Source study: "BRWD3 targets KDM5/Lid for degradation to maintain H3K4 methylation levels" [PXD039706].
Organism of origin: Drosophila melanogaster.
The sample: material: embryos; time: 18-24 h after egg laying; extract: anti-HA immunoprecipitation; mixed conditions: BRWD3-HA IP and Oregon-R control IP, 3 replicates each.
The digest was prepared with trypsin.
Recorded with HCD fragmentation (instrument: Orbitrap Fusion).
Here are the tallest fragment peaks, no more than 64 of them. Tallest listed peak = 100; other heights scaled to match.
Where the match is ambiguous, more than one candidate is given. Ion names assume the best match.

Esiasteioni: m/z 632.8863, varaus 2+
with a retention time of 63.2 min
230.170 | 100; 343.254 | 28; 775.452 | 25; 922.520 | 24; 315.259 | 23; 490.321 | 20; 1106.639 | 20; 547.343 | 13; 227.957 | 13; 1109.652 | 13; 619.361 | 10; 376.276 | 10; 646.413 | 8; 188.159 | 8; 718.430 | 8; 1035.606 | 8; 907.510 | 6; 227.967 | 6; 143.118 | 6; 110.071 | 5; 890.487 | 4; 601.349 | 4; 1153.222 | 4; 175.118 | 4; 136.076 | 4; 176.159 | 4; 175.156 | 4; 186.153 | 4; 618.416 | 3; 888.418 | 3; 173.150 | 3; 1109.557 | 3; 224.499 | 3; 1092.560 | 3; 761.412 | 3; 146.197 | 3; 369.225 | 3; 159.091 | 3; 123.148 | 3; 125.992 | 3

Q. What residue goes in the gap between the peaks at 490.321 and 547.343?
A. The two peaks differ by 57.022; this matches glycine (G), residue mass 57.021.

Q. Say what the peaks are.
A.
230.17	cleaved tag
315.26	a(1)
343.25	b(1)
376.28	y(1)
490.32	b(2)
547.34	b(3)
601.35	y(3)-18
618.42	a(4)
619.36	y(3)
646.41	b(4)
718.43	y(4)
775.45	b(5)
922.52	y(6)

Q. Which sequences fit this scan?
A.
- [+229.1629]-IFGVENK[+229.1629] 0.99

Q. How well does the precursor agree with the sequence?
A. Error -1.0 ppm vs. calculated m/z 632.8869.